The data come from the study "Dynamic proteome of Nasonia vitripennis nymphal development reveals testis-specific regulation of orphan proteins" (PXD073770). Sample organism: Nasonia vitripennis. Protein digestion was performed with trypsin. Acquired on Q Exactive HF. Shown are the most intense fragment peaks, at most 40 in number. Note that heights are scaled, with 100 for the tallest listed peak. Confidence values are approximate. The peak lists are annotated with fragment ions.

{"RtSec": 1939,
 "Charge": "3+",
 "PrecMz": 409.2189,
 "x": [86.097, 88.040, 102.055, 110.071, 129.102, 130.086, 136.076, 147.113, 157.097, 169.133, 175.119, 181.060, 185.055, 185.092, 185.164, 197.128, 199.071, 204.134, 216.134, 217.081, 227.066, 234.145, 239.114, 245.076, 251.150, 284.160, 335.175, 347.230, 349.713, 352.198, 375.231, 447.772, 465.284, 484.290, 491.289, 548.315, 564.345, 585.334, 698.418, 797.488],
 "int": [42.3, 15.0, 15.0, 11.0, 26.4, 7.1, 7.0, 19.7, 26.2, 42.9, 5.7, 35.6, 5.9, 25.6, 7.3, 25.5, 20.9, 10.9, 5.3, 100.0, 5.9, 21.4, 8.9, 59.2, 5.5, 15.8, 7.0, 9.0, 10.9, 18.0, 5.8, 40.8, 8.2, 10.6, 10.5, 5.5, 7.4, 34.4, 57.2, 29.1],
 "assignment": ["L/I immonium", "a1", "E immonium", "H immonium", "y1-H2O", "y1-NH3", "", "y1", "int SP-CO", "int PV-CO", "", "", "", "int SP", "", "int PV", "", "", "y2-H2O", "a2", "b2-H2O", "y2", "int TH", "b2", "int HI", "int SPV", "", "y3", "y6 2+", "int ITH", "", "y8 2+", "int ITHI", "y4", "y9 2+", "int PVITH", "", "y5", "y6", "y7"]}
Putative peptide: DESPVITHISK, confident
Modifications: none | Mass error: -0.1 ppm | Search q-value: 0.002 | Protein's organism: Nasonia vitripennis